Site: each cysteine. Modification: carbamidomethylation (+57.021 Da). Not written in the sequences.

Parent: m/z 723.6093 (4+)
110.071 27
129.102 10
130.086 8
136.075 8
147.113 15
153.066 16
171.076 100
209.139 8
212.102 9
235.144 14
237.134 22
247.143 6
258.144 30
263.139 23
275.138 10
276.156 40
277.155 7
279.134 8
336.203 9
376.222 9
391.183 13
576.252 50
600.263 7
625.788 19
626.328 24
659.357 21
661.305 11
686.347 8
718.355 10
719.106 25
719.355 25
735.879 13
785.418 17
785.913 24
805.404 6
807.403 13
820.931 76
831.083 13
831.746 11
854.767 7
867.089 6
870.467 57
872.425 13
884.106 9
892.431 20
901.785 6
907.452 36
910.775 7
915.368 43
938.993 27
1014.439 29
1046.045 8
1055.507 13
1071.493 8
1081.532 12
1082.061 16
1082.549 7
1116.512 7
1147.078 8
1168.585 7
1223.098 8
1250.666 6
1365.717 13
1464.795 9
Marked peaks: 147.11 y1 +K | 276.16 y2 +E | 391.18 y3 +D | 1116.51 y11 | 686.35 y13 2+ +VR | 735.88 y14 2+ +V | 785.42 y15 2+ +V | 820.93 y16 2+ +A | 870.47 y17 2+ +V | 938.99 y18 2+ +H | 626.33 y18 3+ | 659.36 y19 3+ +V | 1046.05 y20 2+ +D | 807.40 y23 3+ +EEA | 831.08 y24 3+ +A | 854.77 y25 3+ +A | 907.45 y27 3+ +AS | 129.10 y1-H2O | 130.09 y1-NH3 | 258.14 y2-H2O | 719.11 prec-H2O 4+ | 719.36 prec-NH3 4+ | 209.14 int(VH-CO) | 237.13 int(VH) | 336.20 int(VHV) | 110.07 immonium H | 785.91 y15 2+ 13C
What it could be:
- [+42.0106]-EASAAEEADVHVAVVVRPGNAGLTDDEK (99%)
Mods: acetylation on the N-terminus
Intensity explained: 51%
Backbone bonds with an ion: 16 of 27
From protein: Enolase-phosphatase E1 (ENOPH1, Q9UHY7)
Location: 216-243
Organism: Homo sapiens
Order taken from the database: A2-S3, E6-A8, V16-R17, P18-D25

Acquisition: The sample derives from Homo sapiens. The digestion used trypsin. Fragmentation method: HCD.